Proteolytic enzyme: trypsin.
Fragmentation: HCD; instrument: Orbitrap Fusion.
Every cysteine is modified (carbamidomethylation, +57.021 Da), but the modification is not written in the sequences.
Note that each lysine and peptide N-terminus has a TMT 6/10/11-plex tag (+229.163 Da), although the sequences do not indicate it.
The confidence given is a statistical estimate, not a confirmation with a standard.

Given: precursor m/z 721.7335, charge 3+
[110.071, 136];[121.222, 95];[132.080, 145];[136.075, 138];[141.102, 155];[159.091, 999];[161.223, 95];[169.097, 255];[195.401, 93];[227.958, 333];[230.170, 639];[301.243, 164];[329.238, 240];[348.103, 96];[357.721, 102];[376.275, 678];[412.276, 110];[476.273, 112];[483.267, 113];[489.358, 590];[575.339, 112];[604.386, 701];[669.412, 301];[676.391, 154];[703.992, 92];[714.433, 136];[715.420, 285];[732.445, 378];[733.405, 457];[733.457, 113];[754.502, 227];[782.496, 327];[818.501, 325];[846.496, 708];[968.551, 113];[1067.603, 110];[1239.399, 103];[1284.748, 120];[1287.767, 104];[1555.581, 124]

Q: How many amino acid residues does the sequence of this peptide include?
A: Residue count: 16.

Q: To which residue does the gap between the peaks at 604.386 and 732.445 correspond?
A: Observed difference: 128.059. Matching residue: glutamine (Q). Residue mass: 128.059.

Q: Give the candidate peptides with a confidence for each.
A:
1) VM(+15.99)VTGLPASGSWQDLK [99%]

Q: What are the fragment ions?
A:
* 141.102 = internal-PA-CO
* 159.091 = W immonium
* 169.097 = internal-PA
* 230.170 = intact tag
* 301.243 = a1
* 329.238 = b1
* 357.721 = y4-H2O 2+
* 376.275 = y1
* 412.276 = b2-CH4SO
* 476.273 = b2
* 489.358 = y2
* 575.339 = b3
* 604.386 = y3
* 669.412 = b5-CH4SO
* 676.391 = b4
* 714.433 = y4-H2O
* 715.420 = y4-NH3
* 732.445 = y4
* 733.405 = b5
* 782.496 = b6-CH4SO
* 818.501 = a6
* 846.496 = b6

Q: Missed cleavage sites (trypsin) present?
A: No site was missed.

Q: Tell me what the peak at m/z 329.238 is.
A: The ion b1 accounts for m/z 329.238: the first residue (V), charge 1+.